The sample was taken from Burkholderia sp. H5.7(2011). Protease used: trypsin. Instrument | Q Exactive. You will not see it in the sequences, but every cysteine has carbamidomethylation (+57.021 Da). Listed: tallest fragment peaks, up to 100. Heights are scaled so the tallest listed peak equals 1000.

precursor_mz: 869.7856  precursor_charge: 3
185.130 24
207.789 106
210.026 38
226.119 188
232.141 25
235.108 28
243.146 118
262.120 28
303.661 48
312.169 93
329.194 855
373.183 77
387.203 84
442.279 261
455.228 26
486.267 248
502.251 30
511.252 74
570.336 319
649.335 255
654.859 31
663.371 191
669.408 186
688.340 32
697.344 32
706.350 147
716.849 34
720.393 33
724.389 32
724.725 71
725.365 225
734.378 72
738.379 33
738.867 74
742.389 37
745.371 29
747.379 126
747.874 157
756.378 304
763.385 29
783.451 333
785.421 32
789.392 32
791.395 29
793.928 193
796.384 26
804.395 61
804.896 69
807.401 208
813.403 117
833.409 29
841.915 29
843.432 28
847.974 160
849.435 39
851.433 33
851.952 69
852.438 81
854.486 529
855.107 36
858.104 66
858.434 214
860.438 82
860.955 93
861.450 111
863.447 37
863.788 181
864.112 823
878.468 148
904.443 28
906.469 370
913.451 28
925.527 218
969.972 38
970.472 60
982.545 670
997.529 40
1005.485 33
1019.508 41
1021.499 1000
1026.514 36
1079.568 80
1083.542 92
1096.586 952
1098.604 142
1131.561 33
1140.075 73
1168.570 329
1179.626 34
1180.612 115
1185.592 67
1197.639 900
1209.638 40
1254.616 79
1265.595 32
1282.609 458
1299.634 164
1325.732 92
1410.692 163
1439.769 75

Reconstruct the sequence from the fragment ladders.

Converting the precursor at m/z 869.7856 (3+) to neutral mass gives 2606.335 Da.

y series | from C-terminus | start H2O + H+ (19.018):
y2 232.141: +213.123 = a gap, perhaps G + R, or N + V
y3 329.194: +97.053 = P
y4 442.279: +113.085 = L/I
y5 570.336: +128.057 = Q
y6 669.408: +99.072 = V
y7 783.451: +114.043 = N
y8 854.486: +71.035 = A
y9 925.527: +71.041 = A
y10 982.545: +57.018 = G
y11 1096.586: +114.041 = N
y12 1197.639: +101.053 = T
y13 1325.732: +128.093 = K
y14 1439.769: +114.037 = N
Final y -> MH+: 1167.57 = a gap, not read here

From a start of one proton (1.007), the b ions read from the N-terminal end:
b ion 387.203: +386.196 = a gap, not read here
b ion 486.267: +99.064 = V
b ion 649.335: +163.068 = Y
b ion 706.350: +57.015 = G
b ion 807.401: +101.051 = T
b ion 906.469: +99.068 = V
b ion 1021.499: +115.030 = D
b ion 1168.570: +147.071 = F
b ion 1282.609: +114.039 = N
b ion 1410.692: +128.083 = K

So far the sequence reads [gap 386.196]VYGTVDFNKTNGAANVQLP[gap 213.123], with masses in place of the unread parts. Mass does not tell L from I, so L stands for either.

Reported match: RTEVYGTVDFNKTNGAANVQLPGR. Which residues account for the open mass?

RTE accounts for the 386.196 gap (calc. 386.191).
GR accounts for the 213.123 gap (calc. 213.123).
Its calculated mass is 2606.320 Da, and the precursor gives 2606.335.

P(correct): 0.99
Interpreted peaks: 1021.499 -> b9, 1096.586 -> y11, 1197.639 -> y12, 329.194 -> y3, 864.112 -> prec-NH3(3+), 982.545 -> y10, 854.486 -> y8, 1282.609 -> b11, 906.469 -> b8, 783.451 -> y7, 1168.570 -> b10, 570.336 -> y5, 756.378 -> b13(2+), 442.279 -> y4, 649.335 -> b5, 486.267 -> b4, 925.527 -> y9, 807.401 -> b7, 793.928 -> y15(2+), 663.371 -> y13(2+), 669.408 -> y6, 863.788 -> prec-H2O(3+), 1410.692 -> b12, 747.874 -> b13-NH3(2+), 706.350 -> b6, 747.379 -> b13-H2O(2+), 243.146 -> internal NK, 813.403 -> b14(2+), 1180.612 -> y12-NH3, 312.169 -> y3-NH3, 1083.542 -> b20(2+), 1325.732 -> y13, 387.203 -> b3, 1079.568 -> y11-NH3, 1254.616 -> a11, 1439.769 -> y14, 511.252 -> b9(2+), 1140.075 -> b21(2+), 804.896 -> b14-NH3(2+), 804.395 -> b14-H2O(2+), 970.472 -> b18(2+)+i, 1019.508 -> b19(2+), 969.972 -> b18(2+), 1179.626 -> y12-H2O, 1131.561 -> b21-NH3(2+), 851.433 -> y16(2+), 720.393 -> y14(2+), 1265.595 -> b11-NH3, 688.340 -> b6-H2O, 789.392 -> b7-H2O, 785.421 -> y15-NH3(2+), 697.344 -> b12-NH3(2+), 654.859 -> y13-NH3(2+), 502.251 -> b9-H2O(2+), 833.409 -> b15-NH3(2+), 841.915 -> b15(2+), 904.443 -> b17-NH3(2+), 262.120 -> internal FN, 232.141 -> y2